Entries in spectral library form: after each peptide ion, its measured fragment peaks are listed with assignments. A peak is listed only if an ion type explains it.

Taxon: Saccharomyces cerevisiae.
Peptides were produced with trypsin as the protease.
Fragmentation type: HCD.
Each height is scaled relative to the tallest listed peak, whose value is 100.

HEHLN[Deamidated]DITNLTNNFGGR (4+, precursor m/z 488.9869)
110.07	25	imm H
120.08	100	imm F
175.12	28	y1+
289.16	40	y3+
316.65	15	b5++
374.16	65	b6++
386.16	19	b3-H2O+
436.23	33	y4+
472.22	54	b8-H2O++
481.23	23	b8++
529.24	22	b9-H2O++
538.25	26	b9++
550.28	20	y5+
647.29	18	y6-NH3+
664.33	28	y6+
747.32	43	b6+
How sure: 0.95

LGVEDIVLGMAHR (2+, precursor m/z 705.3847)
129.10	16	int(GV-CO)
157.10	8	int(GV)
171.11	15	b2+
175.12	29	y1+
201.13	8	int(VE-CO)
229.12	12	int(VE)
245.08	9	int(ED)
270.18	20	b3+
344.15	11	int(VED)
358.16	8	int(EDI)
383.22	12	y3+
399.23	13	b4+
401.17	14	int(GVED)
486.26	9	a5+
496.25	7	b5-H2O+
514.25	34	b5+
571.28	78	y5+
599.34	12	a6+
627.34	9	b6+
684.36	87	y6+
783.43	100	y7+
1011.54	46	y9+
1122.57	10	y10-H2O+
1140.59	39	y10+
1296.68	8	y12+
How sure: 0.99